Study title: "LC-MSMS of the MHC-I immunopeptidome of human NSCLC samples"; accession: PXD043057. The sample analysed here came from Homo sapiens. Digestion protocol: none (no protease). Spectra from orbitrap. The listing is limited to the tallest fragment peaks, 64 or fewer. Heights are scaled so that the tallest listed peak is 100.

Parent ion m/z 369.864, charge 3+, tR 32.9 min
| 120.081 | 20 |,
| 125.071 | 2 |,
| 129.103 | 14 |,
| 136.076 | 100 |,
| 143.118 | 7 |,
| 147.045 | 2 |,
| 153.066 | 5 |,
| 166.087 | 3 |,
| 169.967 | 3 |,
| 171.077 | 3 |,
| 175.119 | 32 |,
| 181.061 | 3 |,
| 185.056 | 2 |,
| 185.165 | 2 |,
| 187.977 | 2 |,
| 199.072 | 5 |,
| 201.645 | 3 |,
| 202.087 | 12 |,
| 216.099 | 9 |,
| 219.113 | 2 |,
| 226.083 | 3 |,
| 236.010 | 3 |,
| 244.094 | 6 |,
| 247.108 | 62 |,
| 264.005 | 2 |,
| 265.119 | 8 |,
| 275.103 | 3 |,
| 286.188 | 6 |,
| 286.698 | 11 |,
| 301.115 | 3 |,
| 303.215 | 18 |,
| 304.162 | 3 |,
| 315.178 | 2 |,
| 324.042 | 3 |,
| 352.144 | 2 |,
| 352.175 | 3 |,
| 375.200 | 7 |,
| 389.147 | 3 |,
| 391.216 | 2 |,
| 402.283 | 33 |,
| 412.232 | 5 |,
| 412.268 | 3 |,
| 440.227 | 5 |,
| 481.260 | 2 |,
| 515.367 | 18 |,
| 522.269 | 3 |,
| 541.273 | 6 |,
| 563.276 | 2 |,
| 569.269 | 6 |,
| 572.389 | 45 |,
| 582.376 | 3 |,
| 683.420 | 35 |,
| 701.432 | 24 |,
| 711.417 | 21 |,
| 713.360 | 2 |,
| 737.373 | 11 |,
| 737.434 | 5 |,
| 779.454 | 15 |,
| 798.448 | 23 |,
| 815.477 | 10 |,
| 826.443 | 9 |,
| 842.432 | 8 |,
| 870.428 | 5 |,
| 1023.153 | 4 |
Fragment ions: 175.12 y1 +R, 303.22 y2 +K, 402.28 y3 +V, 201.65 y3(2+), 515.37 y4 +L, 572.39 y5 +G, 286.70 y5(2+), 701.43 y6 +E, 815.48 y7 +N, 286.19 y2-NH3, 683.42 y6-H2O, 798.45 y7-NH3, 481.26 y8-NH3(2+), 275.10 b2-H2O, 389.15 b3-H2O, 265.12 a2, 216.10 int(NE-CO), 226.08 int(NE-H2O), 244.09 int(NE), 301.12 int(NEG), 136.08 imm(Y)
Peptide: EYNEGLVKR (confidence 99%)
Mods: none | Chemical formula: C48H78N14O16 | Calculated mass: 1106.5720 Da | Share of listed intensity explained: 58% | Backbone bonds with an ion: 7 of 8 | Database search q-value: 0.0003 | Source protein: Helicase SRCAP (SRCAP, Q6ZRS2) | Residues: 820-828 | Neutral mass: 1106.570 Da | Order taken from the database: E1-Y2